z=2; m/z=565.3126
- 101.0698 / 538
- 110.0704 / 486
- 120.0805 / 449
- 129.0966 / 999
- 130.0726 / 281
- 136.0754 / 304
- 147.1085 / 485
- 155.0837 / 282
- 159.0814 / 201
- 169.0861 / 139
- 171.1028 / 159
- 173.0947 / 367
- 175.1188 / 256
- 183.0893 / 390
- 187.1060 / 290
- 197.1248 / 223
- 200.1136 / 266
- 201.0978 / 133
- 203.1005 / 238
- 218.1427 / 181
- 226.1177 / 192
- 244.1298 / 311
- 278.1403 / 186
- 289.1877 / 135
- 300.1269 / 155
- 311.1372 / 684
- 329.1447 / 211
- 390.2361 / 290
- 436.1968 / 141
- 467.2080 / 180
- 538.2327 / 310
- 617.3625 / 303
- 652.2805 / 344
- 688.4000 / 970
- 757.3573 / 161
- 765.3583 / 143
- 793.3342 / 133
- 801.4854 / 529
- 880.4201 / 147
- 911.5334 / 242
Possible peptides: {"EAQIANITAAK": "99%"}
Elemental formula: C48H84N14O17
Explained intensity: 38%
Bond coverage: 5 of 10
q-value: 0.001
Measured neutral mass: 1128.611 Da
Assigned peaks: y7 688.4000; b3-H2O 311.1372; imm(Q) 101.0698; y8 801.4854; a2 173.0947; TAA internal 244.1298; y6 617.3625; y4 390.2361; y9-H2O 911.5334; b3 329.1447; TAA-H2O internal 226.1177; y3 289.1877

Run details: Proteins were cut into peptides with trypsin.